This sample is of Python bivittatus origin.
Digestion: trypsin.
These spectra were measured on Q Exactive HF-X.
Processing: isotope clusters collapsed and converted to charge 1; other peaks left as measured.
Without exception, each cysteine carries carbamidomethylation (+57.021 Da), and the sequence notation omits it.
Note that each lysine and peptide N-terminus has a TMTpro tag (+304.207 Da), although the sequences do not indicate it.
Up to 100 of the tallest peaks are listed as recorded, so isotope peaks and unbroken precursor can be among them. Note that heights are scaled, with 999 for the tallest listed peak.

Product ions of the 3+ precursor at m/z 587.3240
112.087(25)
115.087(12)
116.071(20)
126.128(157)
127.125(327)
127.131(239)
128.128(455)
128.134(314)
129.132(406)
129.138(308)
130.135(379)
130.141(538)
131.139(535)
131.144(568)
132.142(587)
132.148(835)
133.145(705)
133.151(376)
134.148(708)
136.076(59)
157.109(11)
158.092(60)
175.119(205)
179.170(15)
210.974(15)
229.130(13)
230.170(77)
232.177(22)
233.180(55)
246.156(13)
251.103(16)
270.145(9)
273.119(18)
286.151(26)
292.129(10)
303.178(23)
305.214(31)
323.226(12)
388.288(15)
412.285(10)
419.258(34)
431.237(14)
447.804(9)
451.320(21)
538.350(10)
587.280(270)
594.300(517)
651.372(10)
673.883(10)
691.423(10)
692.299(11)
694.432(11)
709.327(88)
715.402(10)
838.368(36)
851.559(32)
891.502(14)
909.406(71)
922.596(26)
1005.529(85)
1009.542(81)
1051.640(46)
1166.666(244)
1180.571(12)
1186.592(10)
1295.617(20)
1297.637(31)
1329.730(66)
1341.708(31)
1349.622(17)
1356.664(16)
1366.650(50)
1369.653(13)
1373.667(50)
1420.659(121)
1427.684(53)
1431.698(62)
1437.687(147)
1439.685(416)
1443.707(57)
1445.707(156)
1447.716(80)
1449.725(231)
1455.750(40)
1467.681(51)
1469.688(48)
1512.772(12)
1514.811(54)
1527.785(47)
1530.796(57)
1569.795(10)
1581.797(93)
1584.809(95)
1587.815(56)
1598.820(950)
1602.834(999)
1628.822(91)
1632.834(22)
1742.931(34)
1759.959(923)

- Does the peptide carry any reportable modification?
  None to report.

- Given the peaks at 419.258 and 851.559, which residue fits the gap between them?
  The spacing comes out at 432.301. That corresponds to lysine (K) with a TMTpro tag, residue mass 432.302.

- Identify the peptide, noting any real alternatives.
  NKAEDYQGAR (99%)

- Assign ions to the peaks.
  1759.96	p
132.15	reporter
134.15	reporter
133.15	reporter
132.14	reporter
131.14	reporter
130.14	reporter
131.14	reporter
594.30	y5
128.13	reporter
129.13	reporter
130.14	reporter
133.15	reporter
127.13	reporter
128.13	reporter
129.14	reporter
1166.67	b5
127.13	reporter
175.12	y1
126.13	reporter
709.33	y6
909.41	y8
1329.73	b6
158.09	y1-17
136.08	imm. Y
1514.81	b8
1051.64	b4
838.37	y7
419.26	b1
851.56	b2
305.21	tag ion
1341.71	y9
286.15	y3-17
922.60	b3
112.09	imm. R-17
303.18	y3
431.24	y4
229.13	y2-17
246.16	y2
157.11	y1-18
692.30	y6-17